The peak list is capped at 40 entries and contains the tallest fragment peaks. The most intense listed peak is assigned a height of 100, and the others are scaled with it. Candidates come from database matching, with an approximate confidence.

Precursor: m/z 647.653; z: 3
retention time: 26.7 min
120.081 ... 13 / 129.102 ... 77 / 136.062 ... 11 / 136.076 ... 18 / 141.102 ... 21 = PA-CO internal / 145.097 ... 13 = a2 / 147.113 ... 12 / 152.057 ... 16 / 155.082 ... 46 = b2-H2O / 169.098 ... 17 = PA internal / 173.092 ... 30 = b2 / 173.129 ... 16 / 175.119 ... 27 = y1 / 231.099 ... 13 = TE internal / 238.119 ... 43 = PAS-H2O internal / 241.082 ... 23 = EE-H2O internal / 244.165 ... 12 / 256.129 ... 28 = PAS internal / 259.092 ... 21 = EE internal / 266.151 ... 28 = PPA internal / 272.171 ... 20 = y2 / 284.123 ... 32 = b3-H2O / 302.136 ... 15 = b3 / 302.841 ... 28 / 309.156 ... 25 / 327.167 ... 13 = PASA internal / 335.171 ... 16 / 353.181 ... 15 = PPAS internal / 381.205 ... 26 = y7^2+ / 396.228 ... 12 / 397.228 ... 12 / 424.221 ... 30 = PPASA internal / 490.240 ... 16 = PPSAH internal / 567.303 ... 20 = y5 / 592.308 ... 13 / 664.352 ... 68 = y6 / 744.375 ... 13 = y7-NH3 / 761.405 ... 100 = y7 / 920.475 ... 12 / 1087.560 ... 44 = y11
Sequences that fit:
- ATEEPPASAPASAPPSAHPR | 0.90
Modifications: none | Elemental formula: C83H129N25O29 | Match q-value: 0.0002 | Measured neutral mass: 1939.937 Da | Order not shown by the fragments: A1-T2, E4-A9, P10-A13, S16-H18

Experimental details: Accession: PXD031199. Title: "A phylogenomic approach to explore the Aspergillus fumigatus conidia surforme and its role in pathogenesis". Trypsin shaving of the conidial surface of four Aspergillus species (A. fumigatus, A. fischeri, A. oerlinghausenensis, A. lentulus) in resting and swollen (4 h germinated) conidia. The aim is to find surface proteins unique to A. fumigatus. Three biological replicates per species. Trypsin shaving of 1e9 conidia for 5 min at 37 C, filtered, acidified, dried; nanoLC (C18, 90 min gradient) on Q Exactive HF, Top15 DDA, positive mode. Protease: trypsin. Acquisition instrument: Q Exactive HF.